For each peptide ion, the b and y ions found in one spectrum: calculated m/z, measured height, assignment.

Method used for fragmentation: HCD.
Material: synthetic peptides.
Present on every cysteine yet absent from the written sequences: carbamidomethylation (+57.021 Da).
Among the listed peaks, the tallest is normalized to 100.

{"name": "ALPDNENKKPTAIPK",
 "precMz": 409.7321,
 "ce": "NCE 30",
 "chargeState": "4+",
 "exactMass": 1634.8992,
 "MZ": [147.113, 185.128, 244.166, 313.697, 484.600, 604.817, 620.356, 626.387, 677.870, 754.482],
 "int": [45.2, 34.9, 100.0, 17.3, 73.4, 23.5, 10.8, 31.2, 24.3, 9.5],
 "annotation": ["y1", "b2", "y2", "y6^2+", "y13^3+", "b11^2+", "y11^2+", "y6", "y12^2+", "y7"]}

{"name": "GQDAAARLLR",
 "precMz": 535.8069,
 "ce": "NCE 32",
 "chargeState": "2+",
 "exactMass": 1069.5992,
 "MZ": [175.119, 186.087, 288.203, 301.114, 314.716, 335.667, 350.235, 372.151, 385.753, 392.209, 401.287, 443.188, 443.267, 507.296, 557.388, 628.425, 670.327, 699.462, 770.500, 783.411, 885.526, 896.495],
 "int": [39.0, 17.9, 3.0, 13.2, 1.5, 0.4, 3.3, 3.0, 100.0, 0.8, 6.1, 1.1, 9.2, 2.8, 1.0, 1.5, 4.4, 2.1, 1.9, 5.6, 3.0, 21.2],
 "annotation": ["y1", "b2", "y2", "b3", "y5^2+", "b7^2+", "y6^2+", "b4", "y7^2+", "b8^2+", "y3", "b5", "y8^2+", "y9^2+", "y4", "y5", "b7", "y6", "y7", "b8", "y8", "b9"]}

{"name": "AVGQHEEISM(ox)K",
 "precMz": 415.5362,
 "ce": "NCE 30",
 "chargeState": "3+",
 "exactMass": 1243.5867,
 "MZ": [147.113, 171.113, 294.148, 376.172, 381.180, 445.208, 494.264, 509.237, 537.748, 587.282, 622.294, 623.307, 752.349, 889.408],
 "int": [31.5, 31.2, 14.2, 1.4, 24.5, 78.3, 8.6, 7.3, 100.0, 19.4, 1.8, 11.5, 19.9, 19.3],
 "annotation": ["y1", "b2", "y2", "b7^2+", "y3", "y7^2+", "y4", "y8^2+", "y9^2+", "y10^2+", "b6", "y5", "y6", "y7"]}

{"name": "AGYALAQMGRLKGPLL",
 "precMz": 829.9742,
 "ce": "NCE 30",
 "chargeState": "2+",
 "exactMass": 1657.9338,
 "MZ": [132.102, 292.129, 342.239, 363.166, 476.250, 592.353, 630.848, 659.358, 684.413, 764.427, 853.562, 984.602, 1112.661, 1183.698, 1260.688, 1296.782],
 "int": [44.7, 100.0, 58.2, 66.6, 32.1, 27.0, 33.2, 29.2, 38.7, 21.4, 51.5, 43.1, 62.2, 95.6, 93.7, 46.8],
 "annotation": ["y1", "b3", "y3", "b4", "b5", "y11^2+", "b12^2+", "b13^2+", "y13^2+", "b15^2+", "y8", "y9", "y10", "y11", "b12", "y12"]}

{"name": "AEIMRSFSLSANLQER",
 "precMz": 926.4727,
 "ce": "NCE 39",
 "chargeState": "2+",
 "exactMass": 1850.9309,
 "MZ": [175.119, 201.087, 314.171, 465.754, 601.313, 817.416, 826.433, 835.413, 930.500, 1017.532, 1035.529, 1122.561, 1164.601, 1193.598, 1251.633, 1307.641],
 "int": [100.0, 53.6, 23.7, 31.7, 14.6, 20.7, 19.6, 12.4, 15.7, 21.1, 13.2, 11.2, 21.3, 9.9, 33.3, 14.0],
 "annotation": ["y1", "b2", "b3", "y8^2+", "b5", "y7", "y14^2+", "b7", "y8", "y9", "b9", "b10", "y10", "b11", "y11", "b12"]}

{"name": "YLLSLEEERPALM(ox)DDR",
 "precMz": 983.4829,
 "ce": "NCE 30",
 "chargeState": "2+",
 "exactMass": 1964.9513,
 "MZ": [175.119, 277.155, 290.146, 390.239, 405.173, 477.271, 495.245, 559.767, 624.288, 833.382, 845.409, 848.440, 1133.584, 1414.758, 1676.820, 1791.847],
 "int": [47.3, 21.7, 100.0, 1.8, 5.1, 2.2, 2.5, 9.5, 8.4, 11.7, 1.9, 2.0, 12.4, 2.4, 19.7, 8.8],
 "annotation": ["y1", "b2", "y2", "b3", "y3", "b4", "y8^2+", "y9^2+", "y10^2+", "y7", "y14^2+", "b7", "b9", "b12", "b14", "b15"]}